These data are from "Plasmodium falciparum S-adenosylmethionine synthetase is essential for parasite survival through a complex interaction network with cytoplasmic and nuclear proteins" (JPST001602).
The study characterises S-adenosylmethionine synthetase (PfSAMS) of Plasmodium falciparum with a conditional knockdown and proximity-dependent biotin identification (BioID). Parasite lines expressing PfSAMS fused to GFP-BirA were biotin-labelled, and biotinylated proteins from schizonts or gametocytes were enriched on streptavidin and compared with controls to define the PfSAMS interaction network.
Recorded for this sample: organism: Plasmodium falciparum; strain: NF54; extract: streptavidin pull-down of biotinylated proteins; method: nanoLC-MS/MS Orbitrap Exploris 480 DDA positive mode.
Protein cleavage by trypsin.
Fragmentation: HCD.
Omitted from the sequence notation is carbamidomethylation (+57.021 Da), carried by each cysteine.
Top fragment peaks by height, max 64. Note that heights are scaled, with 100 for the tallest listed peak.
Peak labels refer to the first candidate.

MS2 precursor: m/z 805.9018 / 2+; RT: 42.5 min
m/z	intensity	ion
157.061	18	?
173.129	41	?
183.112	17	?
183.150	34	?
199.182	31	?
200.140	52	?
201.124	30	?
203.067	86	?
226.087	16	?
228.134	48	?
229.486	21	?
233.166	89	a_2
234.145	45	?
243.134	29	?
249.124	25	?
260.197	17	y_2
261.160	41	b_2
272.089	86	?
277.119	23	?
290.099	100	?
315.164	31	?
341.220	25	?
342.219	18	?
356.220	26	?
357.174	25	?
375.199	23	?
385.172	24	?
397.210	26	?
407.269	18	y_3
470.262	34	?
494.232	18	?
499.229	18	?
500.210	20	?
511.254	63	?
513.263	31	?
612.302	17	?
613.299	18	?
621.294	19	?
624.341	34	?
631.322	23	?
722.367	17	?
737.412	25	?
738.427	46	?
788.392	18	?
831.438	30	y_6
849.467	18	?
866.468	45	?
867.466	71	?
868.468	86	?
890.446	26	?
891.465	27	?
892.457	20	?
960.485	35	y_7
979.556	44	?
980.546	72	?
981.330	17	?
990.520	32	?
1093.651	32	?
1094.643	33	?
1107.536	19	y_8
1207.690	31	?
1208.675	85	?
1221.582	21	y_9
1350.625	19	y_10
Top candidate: LFENFEYNFFIK, probability 0.90
PTMs: none
Chemical formula: C81H107N15O20
Error: +4.6 ppm
Explained intensity: 13%
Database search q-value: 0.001
Residues whose order the peaks leave open: L1-F2, Y7-F9, I11-K12